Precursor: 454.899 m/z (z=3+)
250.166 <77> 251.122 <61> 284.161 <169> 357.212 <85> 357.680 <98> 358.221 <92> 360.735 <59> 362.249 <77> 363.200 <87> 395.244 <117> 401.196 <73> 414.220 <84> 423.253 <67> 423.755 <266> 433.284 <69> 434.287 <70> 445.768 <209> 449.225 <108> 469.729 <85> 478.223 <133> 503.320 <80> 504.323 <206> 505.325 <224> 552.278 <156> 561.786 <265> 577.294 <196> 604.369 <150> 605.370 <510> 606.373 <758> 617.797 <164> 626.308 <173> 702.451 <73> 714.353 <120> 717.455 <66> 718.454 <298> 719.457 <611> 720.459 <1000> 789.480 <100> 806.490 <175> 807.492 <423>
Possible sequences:
  KMFELHVDSTR (good, 90%)
Modified residues: none | Chemical formula: C59H95N17O18S | Matched intensity: 15% | Cleavages seen: 7 of 10 | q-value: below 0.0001 | Species: Myxococcus xanthus | Measured neutral mass: 1361.675 Da | Order not shown by the fragments: F3-E4, S9-R11
Fragment ions:
mz,ion
357.680,y6(2+)
363.200,y3
414.220,y7(2+)
449.225,prec-NH3(3+)
478.223,y4
552.278,y9(2+)
577.294,y5
617.797,y10(2+)
714.353,y6

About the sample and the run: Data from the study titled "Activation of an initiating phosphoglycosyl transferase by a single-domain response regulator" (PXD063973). The sample derives from Myxococcus xanthus DK 1622. Sample conditions: strain: DK1622 background; material: cells. Protease: trypsin. Instrument used: Orbitrap Exploris 480. Fragmentation used: HCD.